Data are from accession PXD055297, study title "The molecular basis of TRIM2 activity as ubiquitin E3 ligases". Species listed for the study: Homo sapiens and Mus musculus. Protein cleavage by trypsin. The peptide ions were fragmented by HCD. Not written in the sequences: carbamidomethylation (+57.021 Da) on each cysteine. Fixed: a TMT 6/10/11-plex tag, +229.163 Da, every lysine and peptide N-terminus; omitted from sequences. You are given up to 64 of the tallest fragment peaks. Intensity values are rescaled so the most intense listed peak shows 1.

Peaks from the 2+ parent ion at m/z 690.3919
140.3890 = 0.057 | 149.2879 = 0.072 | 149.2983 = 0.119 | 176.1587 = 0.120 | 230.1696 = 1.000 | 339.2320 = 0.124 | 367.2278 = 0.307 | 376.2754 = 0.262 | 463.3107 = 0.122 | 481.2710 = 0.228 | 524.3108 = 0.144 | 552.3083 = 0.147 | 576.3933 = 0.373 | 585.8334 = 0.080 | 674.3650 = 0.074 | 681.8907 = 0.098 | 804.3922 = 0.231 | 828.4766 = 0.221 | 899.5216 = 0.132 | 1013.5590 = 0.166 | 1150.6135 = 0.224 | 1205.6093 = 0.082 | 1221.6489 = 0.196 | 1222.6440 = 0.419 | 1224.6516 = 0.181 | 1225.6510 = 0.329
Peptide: HNAHDLSK - 99%
Calculated mass: 1378.7723 Da
Precursor error: -2.2 ppm
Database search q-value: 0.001
Precursor neutral mass: 1378.769 Da
Cleavage: one end was not made by the enzyme
Residues the ladder does not order: H4-D5
Peak identities:
* 376.2754 = y1
* 463.3107 = y2
* 576.3933 = y3
* 828.4766 = y5
* 899.5216 = y6
* 1013.5590 = y7
* 367.2278 = b1
* 481.2710 = b2
* 552.3083 = b3
* 804.3922 = b5
* 339.2320 = a1
* 524.3108 = a3
* 230.1696 = tag ion